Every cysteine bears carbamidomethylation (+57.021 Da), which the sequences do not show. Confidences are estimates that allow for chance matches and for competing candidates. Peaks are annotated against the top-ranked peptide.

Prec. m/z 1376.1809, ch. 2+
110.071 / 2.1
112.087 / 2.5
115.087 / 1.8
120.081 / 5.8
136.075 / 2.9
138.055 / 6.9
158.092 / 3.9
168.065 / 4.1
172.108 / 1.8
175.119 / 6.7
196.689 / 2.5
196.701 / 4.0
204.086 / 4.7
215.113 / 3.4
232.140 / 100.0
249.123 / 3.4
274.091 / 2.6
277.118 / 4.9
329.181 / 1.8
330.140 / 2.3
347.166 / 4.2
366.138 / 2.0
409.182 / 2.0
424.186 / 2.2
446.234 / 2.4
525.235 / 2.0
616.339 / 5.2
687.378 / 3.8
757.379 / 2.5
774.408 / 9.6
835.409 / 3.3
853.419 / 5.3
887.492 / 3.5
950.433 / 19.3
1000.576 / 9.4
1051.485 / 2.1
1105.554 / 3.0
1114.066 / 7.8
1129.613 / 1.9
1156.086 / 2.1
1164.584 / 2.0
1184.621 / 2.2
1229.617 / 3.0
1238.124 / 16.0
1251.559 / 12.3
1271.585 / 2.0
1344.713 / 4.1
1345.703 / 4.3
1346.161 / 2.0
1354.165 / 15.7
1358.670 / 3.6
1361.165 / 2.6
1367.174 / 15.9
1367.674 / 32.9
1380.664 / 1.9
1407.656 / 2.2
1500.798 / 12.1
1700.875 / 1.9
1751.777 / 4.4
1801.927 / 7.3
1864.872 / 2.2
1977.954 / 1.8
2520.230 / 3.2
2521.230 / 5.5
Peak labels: y1 at 175.119, y2 at 232.140, y3 at 347.166, y4 at 446.234, y6 at 616.339, y7 at 687.378, y8 at 774.408, y9 at 887.492, y10 at 1000.576, y11 at 1129.613, y13 at 1344.713, y15 at 1500.798, y17 at 1700.875, y18 at 1801.927, y22^2+ at 1114.066, y23^2+ at 1164.584, y24^2+ at 1238.124, b2 at 277.118, b3 at 424.186, b4 at 525.235, b7 at 835.409, b8 at 950.433, b9 at 1051.485, b11 at 1251.559, b13 at 1407.656, b16 at 1751.777, b17 at 1864.872, b18 at 1977.954, b24 at 2520.230, y1-NH3 at 158.092, y2-NH3 at 215.113, y3-NH3 at 330.140, y8-NH3 at 757.379, y22-NH3^2+ at 1105.554, y23-NH3^2+ at 1156.086, y24-NH3^2+ at 1229.617, a2 at 249.123, precursor-H2O^2+ at 1367.174, precursor-NH3^2+ at 1367.674, int(ISAG) at 329.181, immonium R-NH3 at 112.087, immonium F at 120.081, b24 isotope at 2521.230
Ranking:
1. FEFTPGRDTAEGVSQELISAGLVDGR, 99%
Formula: C119H187N33O42
Theoretical neutral mass: 2750.3511 Da
Mass error: -1.4 ppm
Cleavages seen: 18 of 25
Source protein: Serine/threonine-protein kinase OSR1 (OXSR1, O95747)
Protein positions: 452-477
Taxon: Homo sapiens

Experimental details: The sample derives from Homo sapiens. Conditions of this sample: strain: HEK293; material: cells; extract: total proteome; method: SILAC labelling; fraction: 04. Digestion enzyme: trypsin. Ion dissociation was performed by HCD.